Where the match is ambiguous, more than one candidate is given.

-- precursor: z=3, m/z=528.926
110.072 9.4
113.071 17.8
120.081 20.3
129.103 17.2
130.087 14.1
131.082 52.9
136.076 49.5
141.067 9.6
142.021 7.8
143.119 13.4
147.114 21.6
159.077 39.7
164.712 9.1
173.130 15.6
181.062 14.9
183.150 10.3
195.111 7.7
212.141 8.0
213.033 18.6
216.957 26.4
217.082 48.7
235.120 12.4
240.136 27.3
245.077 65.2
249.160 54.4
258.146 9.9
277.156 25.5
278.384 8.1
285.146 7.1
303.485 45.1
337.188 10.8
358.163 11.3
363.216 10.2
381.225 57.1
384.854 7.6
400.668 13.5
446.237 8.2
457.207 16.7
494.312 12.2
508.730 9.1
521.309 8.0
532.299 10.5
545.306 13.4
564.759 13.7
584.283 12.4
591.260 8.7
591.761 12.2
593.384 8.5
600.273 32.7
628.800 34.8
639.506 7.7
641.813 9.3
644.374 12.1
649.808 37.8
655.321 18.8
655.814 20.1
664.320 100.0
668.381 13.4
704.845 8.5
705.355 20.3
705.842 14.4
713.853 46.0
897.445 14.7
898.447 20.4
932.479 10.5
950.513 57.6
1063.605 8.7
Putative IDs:
* GTVAAEGGFLVVNGQK, carrying a calcium ion in place of two protons (+37.947 Da) at an undetermined site, probability 40%
Peak assignments:
- y(1) +K, 147.114
- y(4) +NGQ, 446.237
- y(5) +V, 545.306
- y(6) +V, 644.374
- y(12)²⁺, 628.800
- y(13)²⁺ +A, 664.320
- y(14)²⁺ +V, 713.853
- b(2) +GT, 159.077
- b(3) +V, 258.146
- y(1)-H2O, 129.103
- y(1)-NH3, 130.087
- y(11)-H2O²⁺, 584.283
- y(13)-H2O²⁺, 655.321
- y(13)-NH3²⁺, 655.814
- y(14)-H2O²⁺, 704.845
- b(2)-H2O, 141.067
- b(3)-H2O, 240.136
- a(2), 131.082
- imm F, 120.081

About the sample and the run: Taxonomy: Drosophila melanogaster. Sample details: material: cultured cells; medium: Schneider's Drosophila medium; time: 48 h. The proteins had been digested by trypsin. Spectra were recorded on Q Exactive HF using HCD fragmentation.